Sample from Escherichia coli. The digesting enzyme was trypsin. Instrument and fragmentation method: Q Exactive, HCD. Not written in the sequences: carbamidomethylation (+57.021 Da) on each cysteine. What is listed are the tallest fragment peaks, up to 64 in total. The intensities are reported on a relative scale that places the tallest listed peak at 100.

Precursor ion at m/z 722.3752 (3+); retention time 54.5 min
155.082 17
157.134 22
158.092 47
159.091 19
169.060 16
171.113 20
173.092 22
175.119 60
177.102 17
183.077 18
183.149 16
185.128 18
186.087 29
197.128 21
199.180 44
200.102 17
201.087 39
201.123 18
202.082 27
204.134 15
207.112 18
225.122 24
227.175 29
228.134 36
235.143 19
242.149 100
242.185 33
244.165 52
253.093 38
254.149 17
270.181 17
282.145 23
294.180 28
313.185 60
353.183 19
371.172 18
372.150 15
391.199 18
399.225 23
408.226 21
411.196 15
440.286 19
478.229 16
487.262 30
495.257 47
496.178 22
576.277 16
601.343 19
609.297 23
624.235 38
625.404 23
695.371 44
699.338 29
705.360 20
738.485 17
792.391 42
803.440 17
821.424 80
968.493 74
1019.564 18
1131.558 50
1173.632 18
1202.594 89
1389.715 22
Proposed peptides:
1. NAEGDDPTNLESALIGKPVPK, 90%
Precursor error: +1.2 ppm
Explained intensity: 11%
Backbone bonds with an ion: 6 of 20
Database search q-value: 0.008
Taxon: Escherichia coli
Neutral mass: 2164.104 Da
Order taken from the database: N1-A2, E3-G4, D5-L14, G16-K17, P18-V19, P20-K21
Fragment assignments:
155.082 17 unknown
157.134 22 unknown
158.092 47 a2+
159.091 19 unknown
169.060 16 b2-NH3+
171.113 20 unknown
173.092 22 unknown
175.119 60 unknown
177.102 17 unknown
183.077 18 unknown
183.149 16 unknown
185.128 18 unknown
186.087 29 b2+
197.128 21 unknown
199.180 44 unknown
200.102 17 unknown
201.087 39 unknown
201.123 18 unknown
202.082 27 unknown
204.134 15 unknown
207.112 18 unknown
225.122 24 unknown
227.175 29 unknown
228.134 36 unknown
235.143 19 unknown
242.149 100 unknown
242.185 33 unknown
244.165 52 y2+
253.093 38 unknown
254.149 17 unknown
270.181 17 unknown
282.145 23 unknown
294.180 28 unknown
313.185 60 unknown
353.183 19 unknown
371.172 18 unknown
372.150 15 b4+
391.199 18 unknown
399.225 23 unknown
408.226 21 unknown
411.196 15 unknown
440.286 19 y4+
478.229 16 unknown
487.262 30 unknown
495.257 47 unknown
496.178 22 unknown
576.277 16 unknown
601.343 19 unknown
609.297 23 unknown
624.235 38 unknown
625.404 23 y6+
695.371 44 unknown
699.338 29 unknown
705.360 20 unknown
738.485 17 y7+
792.391 42 unknown
803.440 17 unknown
821.424 80 unknown
968.493 74 unknown
1019.564 18 unknown
1131.558 50 unknown
1173.632 18 unknown
1202.594 89 unknown
1389.715 22 unknown